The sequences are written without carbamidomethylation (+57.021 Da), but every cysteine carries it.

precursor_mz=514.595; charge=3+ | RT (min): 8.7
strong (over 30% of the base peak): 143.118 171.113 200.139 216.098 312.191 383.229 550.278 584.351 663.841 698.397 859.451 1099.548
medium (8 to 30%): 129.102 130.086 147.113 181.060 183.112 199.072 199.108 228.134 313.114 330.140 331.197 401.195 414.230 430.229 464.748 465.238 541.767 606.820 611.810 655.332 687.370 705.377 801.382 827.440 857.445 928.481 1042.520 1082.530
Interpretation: SQNLGNTENPRPSK
Match confidence: high
Modified residues: none; Chemical formula: C62H104N22O24; Calculated monoisotopic mass: 1540.7594 Da; Explained intensity: 72%; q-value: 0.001; Observed mass: 1540.763 Da; Specificity: one end was not made by the enzyme; Stretches of unproven order: S1-Q2, P10-R11, P12-S13
Identified fragments: 147.113 is y1; 331.197 is y3; 584.351 is y5; 698.397 is y6; 827.440 is y7; 928.481 is y8; 464.748 is y8++; 1042.520 is y9; 1099.548 is y10; 550.278 is y10++; 606.820 is y11++; 663.841 is y12++; 216.098 is b2; 330.140 is b3; 129.102 is y1-H2O; 130.086 is y1-NH3; 1082.530 is y10-NH3; 541.767 is y10-NH3++; 655.332 is y12-NH3++; 199.072 is b2-NH3; 313.114 is b3-NH3; 143.118 is int(LG-CO); 171.113 is int(LG); 200.139 is int(NL-CO); 228.134 is int(NL)

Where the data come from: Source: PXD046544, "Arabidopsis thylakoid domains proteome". The sample is from Arabidopsis thaliana. Thylakoids from rosettes solubilised with digitonin, fractions pelleted by differential centrifugation; short SDS-PAGE, in-gel trypsin digestion; C18 nanoLC 60 min gradient, Q Exactive HF data-dependent MS/MS, iRT peptides spiked. The sample: strain: Col-0; genotype: wild type; material: thylakoid stroma lamellae fraction. The proteins underwent trypsin digestion. The fragmentation method was HCD.